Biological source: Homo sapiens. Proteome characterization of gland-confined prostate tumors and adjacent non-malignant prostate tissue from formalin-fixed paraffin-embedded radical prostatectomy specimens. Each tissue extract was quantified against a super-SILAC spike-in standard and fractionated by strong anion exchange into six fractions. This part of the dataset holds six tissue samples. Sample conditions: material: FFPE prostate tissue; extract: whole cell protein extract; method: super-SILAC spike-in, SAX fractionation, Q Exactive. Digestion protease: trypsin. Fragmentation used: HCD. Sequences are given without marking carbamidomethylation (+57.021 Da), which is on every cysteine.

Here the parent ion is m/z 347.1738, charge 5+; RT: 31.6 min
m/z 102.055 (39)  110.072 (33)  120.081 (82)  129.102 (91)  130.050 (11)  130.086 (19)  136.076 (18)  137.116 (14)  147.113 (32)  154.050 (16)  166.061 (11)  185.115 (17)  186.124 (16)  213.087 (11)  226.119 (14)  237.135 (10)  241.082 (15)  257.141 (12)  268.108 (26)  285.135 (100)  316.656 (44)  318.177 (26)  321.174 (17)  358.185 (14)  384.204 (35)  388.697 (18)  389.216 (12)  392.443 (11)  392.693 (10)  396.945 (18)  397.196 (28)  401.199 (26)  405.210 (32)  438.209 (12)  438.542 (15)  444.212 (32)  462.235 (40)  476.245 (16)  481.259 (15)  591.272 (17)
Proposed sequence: FHVEEEGKGKDASGNK (confidence 99%)
PTMs: none
Chemical formula: C73H114N22O27
Theoretical neutral mass: 1730.8224 Da
Mass error: +5.9 ppm
Intensity explained: 63%
Cleavages seen: 9 of 15
Precursor neutral mass: 1730.833 Da
Order taken from the database: F1-H2, G7-K8, G9-K10, G14-N15
Assignments: b2 (285.14), y1-H2O (129.10), Imm-F (120.08), Imm-E (102.06), b3 (384.20), Imm-H (110.07), y4 (405.21), int(EEGK) (444.21), y1 (147.11), y3 (318.18), y1-NH3 (130.09), y8^2 (388.70), y6 (591.27), y10^3 (321.17), int(GK) (186.12), y5 (476.25), y10^2 (481.26), a2 (257.14), int(HV) (237.14)